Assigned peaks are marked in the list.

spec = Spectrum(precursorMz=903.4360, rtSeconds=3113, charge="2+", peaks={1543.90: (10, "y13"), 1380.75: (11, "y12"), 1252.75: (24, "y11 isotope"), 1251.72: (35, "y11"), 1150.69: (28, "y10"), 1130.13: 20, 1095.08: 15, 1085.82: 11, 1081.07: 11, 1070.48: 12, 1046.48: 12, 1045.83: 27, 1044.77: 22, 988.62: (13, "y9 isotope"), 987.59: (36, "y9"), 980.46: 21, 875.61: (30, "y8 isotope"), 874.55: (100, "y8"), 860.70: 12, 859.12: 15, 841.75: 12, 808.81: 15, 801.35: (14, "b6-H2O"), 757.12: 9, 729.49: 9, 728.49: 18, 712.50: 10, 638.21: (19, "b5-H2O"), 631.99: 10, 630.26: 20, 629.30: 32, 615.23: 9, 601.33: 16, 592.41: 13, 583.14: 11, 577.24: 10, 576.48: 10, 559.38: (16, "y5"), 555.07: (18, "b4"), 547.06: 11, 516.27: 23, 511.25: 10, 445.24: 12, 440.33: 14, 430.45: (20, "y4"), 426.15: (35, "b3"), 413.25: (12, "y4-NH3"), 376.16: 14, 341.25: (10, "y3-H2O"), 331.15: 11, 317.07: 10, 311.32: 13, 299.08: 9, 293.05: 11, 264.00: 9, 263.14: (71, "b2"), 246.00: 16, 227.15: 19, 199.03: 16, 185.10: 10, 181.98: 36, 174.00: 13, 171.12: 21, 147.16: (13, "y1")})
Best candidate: DM[Oxidation]YETYLPAFEALVK
Estimated confidence: very high, 99%
Precursor mass error: -1.0 ppm | Intensity explained: 44% | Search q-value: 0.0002 | Organism: Ruminiclostridium cellulolyticum | Precursor neutral mass: 1804.857 Da | Residues whose order the peaks leave open: D1-M2, P8-F10, A12-V14

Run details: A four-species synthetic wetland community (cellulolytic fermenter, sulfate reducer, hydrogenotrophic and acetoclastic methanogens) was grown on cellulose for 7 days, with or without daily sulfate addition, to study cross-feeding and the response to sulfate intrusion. Sample details: organism: Ruminiclostridium cellulolyticum + Desulfovibrio vulgaris + Methanospirillum hungatei + Methanosaeta concilii; strain: H10 + Hildenborough + JF-1 + GP6; material: cells (quad-culture cell pellet); medium: modified VM medium with 10 g/L cellulose. The protease used was trypsin. The spectra come from LTQ Orbitrap Elite, and fragmentation was by HCD. Fragment tolerance: 0.5 m/z.